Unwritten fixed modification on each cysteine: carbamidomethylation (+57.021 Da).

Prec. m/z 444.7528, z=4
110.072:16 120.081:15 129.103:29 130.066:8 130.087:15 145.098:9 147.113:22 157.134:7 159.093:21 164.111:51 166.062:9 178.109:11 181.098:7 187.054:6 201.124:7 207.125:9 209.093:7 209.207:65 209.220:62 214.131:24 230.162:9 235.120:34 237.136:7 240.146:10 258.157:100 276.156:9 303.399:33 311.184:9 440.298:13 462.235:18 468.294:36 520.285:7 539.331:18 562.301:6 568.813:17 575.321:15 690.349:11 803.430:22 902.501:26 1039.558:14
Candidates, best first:
* RTPLATPHVLDIWEK, 0.99
Mods: none; Chemical formula: C82H130N22O22; Calculated mass: 1774.9730 Da; Precursor error: +5.1 ppm; Intensity explained: 61%; Bonds covered: 13 of 14; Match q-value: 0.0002; Neutral mass: 1774.982 Da; Order not fixed by the main ion series: R1-T2
Interpreted peaks: 110.072 imm(H) | 129.103 y1-H2O | 130.087 y1-NH3 | 147.113 y1 | 159.093 imm(W) | 178.109 b3++ | 207.125 PH-CO internal | 230.162 a2 | 235.120 PH internal | 237.136 HV internal | 240.146 b2-H2O | 258.157 b2 | 276.156 y2 | 440.298 a4 | 462.235 y3 | 468.294 b4 | 520.285 y8++ | 539.331 b5 | 562.301 PHVLD internal | 568.813 y9++ | 575.321 y4 | 690.349 y5 | 803.430 y6 | 902.501 y7 | 1039.558 y8

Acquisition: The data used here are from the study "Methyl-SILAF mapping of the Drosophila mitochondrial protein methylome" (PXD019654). Source species: Drosophila melanogaster. Digest: trypsin. Fragmented using HCD.